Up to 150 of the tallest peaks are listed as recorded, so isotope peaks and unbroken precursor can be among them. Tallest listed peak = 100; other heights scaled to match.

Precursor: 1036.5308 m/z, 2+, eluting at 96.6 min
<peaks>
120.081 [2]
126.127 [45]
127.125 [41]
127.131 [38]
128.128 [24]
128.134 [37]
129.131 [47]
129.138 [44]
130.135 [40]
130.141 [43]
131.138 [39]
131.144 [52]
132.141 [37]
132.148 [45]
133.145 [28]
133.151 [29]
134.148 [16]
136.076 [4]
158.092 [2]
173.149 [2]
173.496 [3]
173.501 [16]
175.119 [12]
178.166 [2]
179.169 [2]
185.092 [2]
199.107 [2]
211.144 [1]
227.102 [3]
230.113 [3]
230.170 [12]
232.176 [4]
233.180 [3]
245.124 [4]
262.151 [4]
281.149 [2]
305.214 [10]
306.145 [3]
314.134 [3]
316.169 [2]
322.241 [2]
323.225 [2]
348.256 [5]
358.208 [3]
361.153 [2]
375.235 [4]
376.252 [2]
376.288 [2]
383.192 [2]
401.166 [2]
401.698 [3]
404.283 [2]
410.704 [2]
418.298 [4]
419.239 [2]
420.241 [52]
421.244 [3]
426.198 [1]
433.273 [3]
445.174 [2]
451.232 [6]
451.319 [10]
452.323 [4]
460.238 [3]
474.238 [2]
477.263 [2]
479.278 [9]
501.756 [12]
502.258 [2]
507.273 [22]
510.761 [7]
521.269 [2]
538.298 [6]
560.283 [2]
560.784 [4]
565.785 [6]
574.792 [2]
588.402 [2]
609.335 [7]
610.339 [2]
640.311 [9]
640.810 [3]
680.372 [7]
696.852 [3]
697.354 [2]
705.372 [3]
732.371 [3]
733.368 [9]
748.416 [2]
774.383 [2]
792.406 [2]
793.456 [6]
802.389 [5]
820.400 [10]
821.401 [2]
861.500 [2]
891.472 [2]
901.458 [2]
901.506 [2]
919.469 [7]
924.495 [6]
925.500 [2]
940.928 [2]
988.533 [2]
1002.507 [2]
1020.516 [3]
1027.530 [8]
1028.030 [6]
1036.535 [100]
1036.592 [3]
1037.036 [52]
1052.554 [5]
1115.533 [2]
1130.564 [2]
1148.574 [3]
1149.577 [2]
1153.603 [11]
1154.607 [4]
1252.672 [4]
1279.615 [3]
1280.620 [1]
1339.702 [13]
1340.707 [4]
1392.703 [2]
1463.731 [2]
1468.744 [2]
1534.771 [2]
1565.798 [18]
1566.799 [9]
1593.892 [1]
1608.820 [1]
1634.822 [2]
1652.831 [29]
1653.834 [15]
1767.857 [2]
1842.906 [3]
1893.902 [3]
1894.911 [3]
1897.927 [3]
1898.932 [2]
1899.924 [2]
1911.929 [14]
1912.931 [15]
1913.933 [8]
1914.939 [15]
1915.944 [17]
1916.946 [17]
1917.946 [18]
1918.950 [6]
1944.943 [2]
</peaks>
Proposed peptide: (tmtpro)-DSPESVTQMLAAYLSR 99%
Chemical formula: C83[13C]7H147N21[15N]2O30S; Monoisotopic mass: 2071.0580 Da; Precursor mass error: -5.3 ppm; Explained intensity: 78%; Backbone bonds with an ion: 15 of 15; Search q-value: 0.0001; Protein: Rho GTPase activating protein 32 (Arhgap32, A0ABK0LN08)
Fragment matches: y1 175.119, y2 262.151, y3 375.235, y4 538.298, y5 609.335, y6 680.372, y7 793.456, y8 924.495, y9 1052.554, y10 1153.603, y11 1252.672, y12 1339.702, y13 1468.744, y14 1565.798, y15 1652.831, b1 420.241, b2 507.273, b4 733.368, b5 820.400, b6 919.469, b7 1020.516, b8 1148.574, b9 1279.615, b10 1392.703, b11 1463.731, b12 1534.771, y1-NH3 158.092, y2-NH3 245.124, y3-NH3 358.208, y4-NH3 521.269, y15-H2O 1634.822, b5-H2O 802.389, b6-H2O 901.458, b7-H2O 1002.507, b8-H2O 1130.564, a2 479.278, a4 705.372, a5 792.406, a6 891.472, prec-H2O^2 1027.530, prec^2 1036.535, int. SP 185.092, int. PE-CO 199.107, int. PE 227.102, int. TQ 230.113, int. AAY 306.145, int. SPE 314.134, int. MLA 316.169, int. TQM 361.153, int. SPES 401.166, int. TQML 474.238, imm(Y) 136.076, cleaved tag 305.214, tag reporter 126.127, tag reporter 127.125, tag reporter 127.131, tag reporter 128.128, tag reporter 128.134, tag reporter 129.131, tag reporter 129.138, tag reporter 130.135, tag reporter 130.141, tag reporter 131.138, tag reporter 131.144, tag reporter 132.141, tag reporter 132.148, tag reporter 133.145, tag reporter 133.151, tag reporter 134.148, b1 13C 421.244, y5 13C 610.339, b5 13C 821.401, y8 13C 925.500, prec-H2O^2 13C 1028.030, prec^2 13C 1037.036, b8 13C 1149.577, y10 13C 1154.607, b9 13C 1280.620, y12 13C 1340.707, y14 13C 1566.799, y15 13C 1653.834

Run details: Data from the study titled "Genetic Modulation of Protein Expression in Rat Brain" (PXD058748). Sampled organism(s): Rattus norvegicus. Sample conditions: material: whole brain. The sample was digested using trypsin. Acquisition: HCD on Orbitrap Fusion.